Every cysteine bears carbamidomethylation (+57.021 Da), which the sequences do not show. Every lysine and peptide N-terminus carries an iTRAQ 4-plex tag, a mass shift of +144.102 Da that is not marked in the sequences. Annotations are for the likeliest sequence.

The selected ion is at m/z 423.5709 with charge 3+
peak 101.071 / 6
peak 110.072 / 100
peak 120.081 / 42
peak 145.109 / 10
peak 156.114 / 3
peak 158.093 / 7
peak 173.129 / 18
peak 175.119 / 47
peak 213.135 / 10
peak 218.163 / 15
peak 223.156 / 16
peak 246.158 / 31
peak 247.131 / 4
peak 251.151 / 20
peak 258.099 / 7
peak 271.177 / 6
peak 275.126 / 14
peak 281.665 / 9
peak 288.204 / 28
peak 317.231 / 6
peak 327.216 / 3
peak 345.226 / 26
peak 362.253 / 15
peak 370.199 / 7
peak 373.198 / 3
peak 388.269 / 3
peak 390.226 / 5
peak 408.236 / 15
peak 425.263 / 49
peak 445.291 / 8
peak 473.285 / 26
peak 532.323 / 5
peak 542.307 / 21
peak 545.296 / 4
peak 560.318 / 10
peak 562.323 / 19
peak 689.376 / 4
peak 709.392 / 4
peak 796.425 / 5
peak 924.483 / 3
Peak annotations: 101.071 (imm. Q), 110.072 (imm. H), 120.081 (imm. F), 145.109 (tag ion), 158.093 (y1-NH3), 175.119 (y1), 213.135 (y3++), 218.163 (a1), 223.156 (internal HL-CO), 246.158 (b1), 247.131 (internal HH-CO), 251.151 (internal HL), 271.177 (y2-NH3), 275.126 (internal HH), 281.665 (y4++), 288.204 (y2), 317.231 (a2), 327.216 (b2-H2O), 345.226 (b2), 408.236 (y3-NH3), 425.263 (y3), 445.291 (a3), 473.285 (b3), 532.323 (a4), 542.307 (b4-H2O), 545.296 (y4-NH3), 560.318 (b4), 562.323 (y4), 689.376 (b5-H2O), 709.392 (y5), 796.425 (y6), 924.483 (y7)
Call: TVQSFHHLR, probability 99%
PTMs: only the fixed ones; Molecular formula: C54[13C]3H89N18[15N]O14; Taxon: Mus musculus; Precursor neutral mass: 1267.691 Da; Residues whose order the peaks leave open: none

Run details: Source species: Mus musculus. Sample conditions: material: sperm; itraq mix: Cmtm4 knockout and wild type. Digested with trypsin. What were the spectra measured on? Q Exactive.